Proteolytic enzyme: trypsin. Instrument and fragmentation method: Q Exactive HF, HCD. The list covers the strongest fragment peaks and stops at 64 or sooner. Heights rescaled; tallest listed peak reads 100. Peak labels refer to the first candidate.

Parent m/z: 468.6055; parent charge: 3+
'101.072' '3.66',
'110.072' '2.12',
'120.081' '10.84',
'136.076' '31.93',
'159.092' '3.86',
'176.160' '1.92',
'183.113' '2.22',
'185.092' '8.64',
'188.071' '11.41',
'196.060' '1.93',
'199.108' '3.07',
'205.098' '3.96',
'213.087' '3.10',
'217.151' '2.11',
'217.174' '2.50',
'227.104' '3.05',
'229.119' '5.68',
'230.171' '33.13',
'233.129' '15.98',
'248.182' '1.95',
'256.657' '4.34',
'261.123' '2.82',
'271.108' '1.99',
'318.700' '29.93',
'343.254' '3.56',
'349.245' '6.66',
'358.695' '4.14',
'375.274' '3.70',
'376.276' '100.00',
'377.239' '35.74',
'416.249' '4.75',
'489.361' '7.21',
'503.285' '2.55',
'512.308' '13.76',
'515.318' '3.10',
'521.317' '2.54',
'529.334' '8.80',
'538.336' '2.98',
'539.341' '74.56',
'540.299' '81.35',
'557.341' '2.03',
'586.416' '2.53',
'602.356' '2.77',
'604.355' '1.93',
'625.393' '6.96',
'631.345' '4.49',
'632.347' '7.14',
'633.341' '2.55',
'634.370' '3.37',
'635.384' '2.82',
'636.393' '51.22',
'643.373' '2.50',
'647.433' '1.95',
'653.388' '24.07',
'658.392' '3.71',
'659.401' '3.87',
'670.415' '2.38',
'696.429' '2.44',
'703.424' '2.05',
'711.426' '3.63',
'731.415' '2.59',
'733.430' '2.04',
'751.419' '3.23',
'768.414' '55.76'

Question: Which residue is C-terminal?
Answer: Lysine (K)

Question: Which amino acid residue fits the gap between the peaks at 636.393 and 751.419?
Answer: The difference is 115.026, which corresponds to aspartate (D), residue mass 115.027.

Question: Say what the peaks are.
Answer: 376.276 y1 +K[TMT6plex], 539.341 y2 +Y, 636.393 y3 +P, 318.700 y3^2, 751.419 y4 +D, 377.239 b1 +[TMT6plex]-F, 540.299 b2 +Y, 653.388 b3 +I, 768.414 b4 +D, 349.245 a1, 512.308 a2, 625.393 a3, 185.092 internal-DP-CO, 213.087 internal-DP, 229.119 internal-ID, 233.129 internal-PY-CO, 261.123 internal-PY, 120.081 imm F, 136.076 imm Y, 230.171 tag ion

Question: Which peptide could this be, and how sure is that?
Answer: [TMT6plex]-FYIDPYK[TMT6plex] [99%]

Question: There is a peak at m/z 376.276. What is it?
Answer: The annotation at m/z 376.276 is y1, which stands for the last residue (K), charge 1+.

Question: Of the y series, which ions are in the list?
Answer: y1, y2, y3 and y4.

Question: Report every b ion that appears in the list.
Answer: b1, b2, b3 and b4.

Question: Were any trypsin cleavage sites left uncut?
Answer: Missed cleavages: none.